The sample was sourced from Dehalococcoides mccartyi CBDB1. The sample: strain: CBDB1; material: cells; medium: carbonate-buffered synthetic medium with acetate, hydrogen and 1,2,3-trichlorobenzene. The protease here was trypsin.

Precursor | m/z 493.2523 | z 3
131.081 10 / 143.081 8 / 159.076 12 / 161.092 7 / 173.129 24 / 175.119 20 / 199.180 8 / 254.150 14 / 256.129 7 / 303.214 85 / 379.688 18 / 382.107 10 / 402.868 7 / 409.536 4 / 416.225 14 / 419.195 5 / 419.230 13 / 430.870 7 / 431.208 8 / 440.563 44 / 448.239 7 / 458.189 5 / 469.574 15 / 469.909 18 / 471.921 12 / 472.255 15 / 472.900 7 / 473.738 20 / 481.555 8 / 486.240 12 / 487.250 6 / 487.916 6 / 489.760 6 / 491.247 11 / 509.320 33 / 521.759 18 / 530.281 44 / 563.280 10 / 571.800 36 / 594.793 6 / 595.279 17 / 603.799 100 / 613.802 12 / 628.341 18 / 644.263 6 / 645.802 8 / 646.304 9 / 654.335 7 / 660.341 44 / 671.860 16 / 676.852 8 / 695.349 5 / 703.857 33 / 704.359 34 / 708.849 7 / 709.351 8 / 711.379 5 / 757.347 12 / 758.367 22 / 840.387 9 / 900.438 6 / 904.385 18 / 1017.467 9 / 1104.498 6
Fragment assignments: 131.08 a2; 159.08 b2; 175.12 y1; 254.15 b3-18; 303.21 y2; 402.87 y9^3+; 416.23 y6^2+; 419.20 b4; 440.56 y10^3+; 469.57 y11^3+; 469.91 y11^3+ isotope; 471.92 p-64^3+; 472.26 p-64^3+ isotope; 473.74 y7^2+; 487.25 p-18^3+; 530.28 y8^2+; 571.80 y9-64^2+; 594.79 y9-18^2+; 595.28 y9-17^2+; 603.80 y9^2+; 628.34 y10-64^2+; 660.34 y10^2+; 671.86 y11-64^2+; 695.35 y11-17^2+; 703.86 y11^2+; 704.36 y11^2+ isotope
Shortlist:
1. ASIM(+15.99)LDREQDKR	secure, 99%
Mods: oxidation on M4; Elemental formula: C59H104N20O22S; Calculated monoisotopic mass: 1476.7355 Da; Share of listed intensity explained: 62%; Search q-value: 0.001; Observed mass: 1476.735 Da